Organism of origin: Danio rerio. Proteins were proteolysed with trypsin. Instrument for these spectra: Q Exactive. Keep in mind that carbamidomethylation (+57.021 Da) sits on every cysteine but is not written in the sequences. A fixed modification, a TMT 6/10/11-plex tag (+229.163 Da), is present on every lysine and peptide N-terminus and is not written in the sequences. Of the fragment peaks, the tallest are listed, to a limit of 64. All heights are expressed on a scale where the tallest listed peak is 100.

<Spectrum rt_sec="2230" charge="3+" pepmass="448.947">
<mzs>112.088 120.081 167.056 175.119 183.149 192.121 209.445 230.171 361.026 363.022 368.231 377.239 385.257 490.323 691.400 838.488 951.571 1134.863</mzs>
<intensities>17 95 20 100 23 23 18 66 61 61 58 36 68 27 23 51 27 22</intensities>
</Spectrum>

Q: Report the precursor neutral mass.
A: The neutral mass is 1343.819 Da, from (m/z − 1.00728) × 3.

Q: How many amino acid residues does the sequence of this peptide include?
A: The peptide is 9 residues long.

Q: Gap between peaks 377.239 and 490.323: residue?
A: With a residue mass of 113.084, leucine or isoleucine (L/I) matches the gap of 113.084.

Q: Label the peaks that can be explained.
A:
y(1) 175.119
y(3) 385.257
b(1) 377.239
b(2) 490.323
b(4) 691.400
y(3)-NH3 368.231
y(7)-NH3 838.488
y(8)-NH3 951.571
imm R-NH3 112.088
imm F 120.081
whole tag 230.171

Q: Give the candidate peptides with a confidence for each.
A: {"FISNLRPIR": 0.99}

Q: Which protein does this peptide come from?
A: Collagen alpha-2(VI) chain (col6a2, A0A8M9PVL2), residues 184 to 192.

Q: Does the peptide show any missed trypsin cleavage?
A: None were missed.

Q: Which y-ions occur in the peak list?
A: y1 and y3.